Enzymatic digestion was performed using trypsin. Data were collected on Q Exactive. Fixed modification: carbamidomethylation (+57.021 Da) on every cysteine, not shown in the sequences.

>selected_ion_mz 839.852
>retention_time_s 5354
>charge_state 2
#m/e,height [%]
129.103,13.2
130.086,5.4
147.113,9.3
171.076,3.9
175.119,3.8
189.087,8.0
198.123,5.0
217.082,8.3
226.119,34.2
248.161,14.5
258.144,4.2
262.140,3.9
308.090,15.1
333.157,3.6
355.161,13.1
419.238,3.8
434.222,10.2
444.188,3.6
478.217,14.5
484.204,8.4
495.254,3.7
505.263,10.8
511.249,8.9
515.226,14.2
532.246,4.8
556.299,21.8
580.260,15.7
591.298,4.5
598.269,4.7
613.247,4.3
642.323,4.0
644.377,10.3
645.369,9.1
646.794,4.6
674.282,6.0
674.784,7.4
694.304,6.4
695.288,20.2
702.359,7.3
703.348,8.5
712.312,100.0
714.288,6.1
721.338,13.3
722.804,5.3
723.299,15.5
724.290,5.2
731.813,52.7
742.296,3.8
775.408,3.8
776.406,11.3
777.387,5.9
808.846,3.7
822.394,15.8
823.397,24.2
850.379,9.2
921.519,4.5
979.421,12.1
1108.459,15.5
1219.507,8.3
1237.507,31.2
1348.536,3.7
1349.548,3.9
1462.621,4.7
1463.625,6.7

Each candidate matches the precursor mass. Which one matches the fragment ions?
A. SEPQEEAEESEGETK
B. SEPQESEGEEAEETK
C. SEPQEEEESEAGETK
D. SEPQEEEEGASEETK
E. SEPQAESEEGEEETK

SEPQEEEESEAGETK (C).

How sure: 99%
Annotated peaks:
* 129.103 = y1-H2O
* 130.086 = y1-NH3
* 147.113 = y1
* 189.087 = a2
* 217.082 = b2
* 248.161 = y2
* 355.161 = EPQ internal
* 434.222 = y4
* 484.204 = EPQE internal
* 505.263 = y5
* 613.247 = PQEEE internal
* 674.282 = y12-H2O++
* 674.784 = y12-H2O++ isotope
* 721.338 = y7
* 722.804 = y13-H2O++
* 723.299 = y13-NH3++
* 731.813 = y13++
* 850.379 = y8
* 979.421 = y9
* 1108.459 = y10
* 1219.507 = y11-H2O
* 1237.507 = y11
* 1348.536 = y12-NH3
* 1349.548 = y12-NH3 isotope
* 1462.621 = y13
* 1463.625 = y13 isotope